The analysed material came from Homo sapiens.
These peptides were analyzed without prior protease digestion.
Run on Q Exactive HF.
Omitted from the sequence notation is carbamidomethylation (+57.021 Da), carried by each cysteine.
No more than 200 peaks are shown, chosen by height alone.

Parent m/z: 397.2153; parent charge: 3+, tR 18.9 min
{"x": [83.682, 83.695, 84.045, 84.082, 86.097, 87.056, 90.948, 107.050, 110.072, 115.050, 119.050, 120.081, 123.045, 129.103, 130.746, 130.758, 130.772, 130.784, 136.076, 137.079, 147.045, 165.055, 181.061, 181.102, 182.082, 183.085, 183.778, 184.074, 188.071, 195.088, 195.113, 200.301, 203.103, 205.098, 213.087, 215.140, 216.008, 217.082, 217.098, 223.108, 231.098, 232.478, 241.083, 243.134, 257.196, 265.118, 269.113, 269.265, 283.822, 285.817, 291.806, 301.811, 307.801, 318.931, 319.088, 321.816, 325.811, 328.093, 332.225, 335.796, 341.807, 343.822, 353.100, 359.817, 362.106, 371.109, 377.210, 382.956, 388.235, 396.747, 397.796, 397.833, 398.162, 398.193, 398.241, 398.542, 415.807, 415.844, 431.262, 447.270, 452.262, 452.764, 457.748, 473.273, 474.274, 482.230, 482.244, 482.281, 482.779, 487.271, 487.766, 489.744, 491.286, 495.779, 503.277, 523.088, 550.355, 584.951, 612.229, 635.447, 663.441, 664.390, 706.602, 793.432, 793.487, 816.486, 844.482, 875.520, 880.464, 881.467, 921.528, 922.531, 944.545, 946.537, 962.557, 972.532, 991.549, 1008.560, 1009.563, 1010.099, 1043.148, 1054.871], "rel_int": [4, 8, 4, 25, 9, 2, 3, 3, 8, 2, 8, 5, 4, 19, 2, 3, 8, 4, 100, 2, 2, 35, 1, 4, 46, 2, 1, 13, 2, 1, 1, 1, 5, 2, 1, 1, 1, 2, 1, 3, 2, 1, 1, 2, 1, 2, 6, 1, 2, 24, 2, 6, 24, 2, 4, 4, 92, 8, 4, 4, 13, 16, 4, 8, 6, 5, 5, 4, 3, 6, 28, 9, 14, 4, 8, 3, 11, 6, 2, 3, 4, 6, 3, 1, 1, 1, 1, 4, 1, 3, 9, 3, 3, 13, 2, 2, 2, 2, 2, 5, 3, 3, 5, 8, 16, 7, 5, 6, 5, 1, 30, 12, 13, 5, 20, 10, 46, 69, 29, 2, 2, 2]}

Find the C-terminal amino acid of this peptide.
That is tyrosine (Y).

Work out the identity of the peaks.
182.082 [y1 +Y], 269.113 [y2 +S], 257.196 [b2 +KK], 129.103 [b2(2+)], 550.355 [b4 +RH], 663.441 [b5 +L], 332.225 [b5(2+)], 921.528 [b7 +EE], 1008.560 [b8 +S], 388.235 [b6-17(2+)], 452.262 [b7-18(2+)], 495.779 [b8-18(2+)], 635.447 [a5], 84.045 [imm(E-18)], 84.082 [imm(K-17)], 86.097 [imm(L/I)], 110.072 [imm(H)], 136.076 [imm(Y)], 137.079 [imm(Y) 13C], 183.085 [y1 13C], 922.531 [b7 13C], 1009.563 [b8 13C]

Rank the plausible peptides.
KKRHLEESY, 98%

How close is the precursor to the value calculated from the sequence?
The error is -0.9 ppm relative to the theoretical m/z of 397.2157.

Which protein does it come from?
Kinesin heavy chain isoform 5A (KIF5A, Q12840), residues 653 to 661.

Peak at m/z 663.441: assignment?
The peak at m/z 663.441 is the ion b5, which here means the first 5 residues (KKRHL), charge 1+.

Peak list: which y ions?
y1 and y2.